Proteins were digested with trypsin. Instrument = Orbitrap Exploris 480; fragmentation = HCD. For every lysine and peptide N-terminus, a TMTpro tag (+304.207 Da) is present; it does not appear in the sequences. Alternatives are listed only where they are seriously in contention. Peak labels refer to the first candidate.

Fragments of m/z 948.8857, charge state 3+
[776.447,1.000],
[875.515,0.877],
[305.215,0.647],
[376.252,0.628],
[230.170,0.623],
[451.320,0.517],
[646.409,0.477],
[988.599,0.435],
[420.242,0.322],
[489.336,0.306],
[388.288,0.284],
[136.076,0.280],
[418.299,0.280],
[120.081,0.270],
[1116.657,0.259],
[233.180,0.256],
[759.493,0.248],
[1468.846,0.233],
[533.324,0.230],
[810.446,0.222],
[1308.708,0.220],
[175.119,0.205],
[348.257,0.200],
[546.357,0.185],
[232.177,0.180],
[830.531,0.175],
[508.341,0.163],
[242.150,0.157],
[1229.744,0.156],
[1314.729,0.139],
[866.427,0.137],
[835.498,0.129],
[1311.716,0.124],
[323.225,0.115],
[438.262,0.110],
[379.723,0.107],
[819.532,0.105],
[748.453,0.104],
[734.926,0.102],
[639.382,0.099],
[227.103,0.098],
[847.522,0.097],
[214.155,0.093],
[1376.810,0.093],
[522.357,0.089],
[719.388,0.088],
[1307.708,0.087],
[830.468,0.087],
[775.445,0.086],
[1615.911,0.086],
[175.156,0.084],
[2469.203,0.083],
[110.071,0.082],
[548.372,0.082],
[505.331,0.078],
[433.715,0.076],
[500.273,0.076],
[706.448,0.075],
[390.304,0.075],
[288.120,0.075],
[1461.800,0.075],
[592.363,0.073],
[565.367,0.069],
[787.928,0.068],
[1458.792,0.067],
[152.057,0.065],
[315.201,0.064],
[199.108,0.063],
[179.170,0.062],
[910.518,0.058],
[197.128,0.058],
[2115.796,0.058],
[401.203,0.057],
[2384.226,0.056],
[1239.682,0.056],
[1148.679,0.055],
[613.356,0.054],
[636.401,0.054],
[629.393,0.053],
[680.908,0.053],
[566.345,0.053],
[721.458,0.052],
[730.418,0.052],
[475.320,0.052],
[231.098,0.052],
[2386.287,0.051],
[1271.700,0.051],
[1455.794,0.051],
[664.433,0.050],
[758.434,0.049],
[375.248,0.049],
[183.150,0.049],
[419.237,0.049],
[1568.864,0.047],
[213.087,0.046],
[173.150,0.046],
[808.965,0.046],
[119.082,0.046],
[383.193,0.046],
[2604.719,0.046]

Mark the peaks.
m/z 451.320: y1
m/z 508.341: y2
m/z 639.382: y3
m/z 810.446: y5
m/z 1468.846: y8
m/z 734.926: y8²⁺
m/z 1615.911: y9
m/z 376.252: b1
m/z 489.336: b2
m/z 546.357: b3
m/z 776.447: b5
m/z 875.515: b6
m/z 988.599: b7
m/z 1116.657: b8
m/z 1229.744: b9
m/z 1376.810: b10
m/z 629.393: b4-H2O
m/z 758.434: b5-H2O
m/z 348.257: a1
m/z 748.453: a5
m/z 847.522: a6
m/z 288.120: internal GTE
m/z 401.203: internal LGTE
m/z 830.468: internal PEKGN
m/z 120.081: imm F
m/z 305.215: intact tag

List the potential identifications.
ALGTEVIQLFPEKGNMGK (prob. 99%)

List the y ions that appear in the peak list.
y1, y2, y3, y5, y8 and y9.

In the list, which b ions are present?
b1, b2, b3, b5, b6, b7, b8, b9 and b10.

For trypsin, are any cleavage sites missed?
Missed cleavage count: 1; located after K13.